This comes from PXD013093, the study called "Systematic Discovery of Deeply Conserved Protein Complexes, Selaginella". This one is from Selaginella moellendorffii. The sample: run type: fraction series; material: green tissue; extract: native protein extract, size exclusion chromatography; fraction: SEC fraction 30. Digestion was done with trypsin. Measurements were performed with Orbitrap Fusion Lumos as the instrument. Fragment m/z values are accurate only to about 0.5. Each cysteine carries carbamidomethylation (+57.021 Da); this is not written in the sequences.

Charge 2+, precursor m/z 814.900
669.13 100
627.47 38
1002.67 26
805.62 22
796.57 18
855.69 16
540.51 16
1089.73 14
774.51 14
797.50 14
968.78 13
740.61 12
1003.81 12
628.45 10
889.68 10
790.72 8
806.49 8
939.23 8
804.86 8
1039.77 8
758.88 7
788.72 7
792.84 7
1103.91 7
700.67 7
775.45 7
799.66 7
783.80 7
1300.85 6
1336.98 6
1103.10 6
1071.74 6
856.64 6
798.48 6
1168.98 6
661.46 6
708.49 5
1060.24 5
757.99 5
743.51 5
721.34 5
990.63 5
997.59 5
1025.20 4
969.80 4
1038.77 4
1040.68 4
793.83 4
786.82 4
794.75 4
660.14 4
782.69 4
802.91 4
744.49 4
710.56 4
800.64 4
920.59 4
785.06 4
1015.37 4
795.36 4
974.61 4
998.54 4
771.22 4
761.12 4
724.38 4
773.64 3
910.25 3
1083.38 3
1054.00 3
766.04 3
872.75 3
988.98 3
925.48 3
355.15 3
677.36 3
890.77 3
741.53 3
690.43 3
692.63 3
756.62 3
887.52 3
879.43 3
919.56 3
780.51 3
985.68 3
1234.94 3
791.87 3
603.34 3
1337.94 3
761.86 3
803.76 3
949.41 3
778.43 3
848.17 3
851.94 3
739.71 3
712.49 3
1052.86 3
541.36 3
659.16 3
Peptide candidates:
1. YEPAEALDISPNPGR (confident)
Modifications: none; Formula: C71H109N19O25; Monoisotopic mass: 1627.7842 Da; Share of listed intensity explained: 50%; Order taken from the database: Y1-E2, P3-E5, P11-N12, P13-R15
Fragment ions: y_5 at 540.51 | y_5 iso1 at 541.36 | y_6 at 627.47 | y_6 iso1 at 628.45 | b_6 at 661.46 | y_13^2+ at 669.13 | y_7 at 740.61 | y_7 iso1 at 741.53 | b_7-H2O at 756.62 | b_7 at 774.51 | b_7 iso1 at 775.45 | y_8 at 855.69 | y_8 iso1 at 856.64 | b_8 at 889.68 | b_8 iso1 at 890.77 | y_9 at 968.78 | y_9 iso1 at 969.80 | b_9 at 1002.67 | b_9 iso1 at 1003.81 | y_10 at 1039.77 | y_10 iso1 at 1040.68 | b_10-H2O at 1071.74 | b_10 at 1089.73 | b_12 at 1300.85 | y_13 at 1336.98 | y_13 iso1 at 1337.94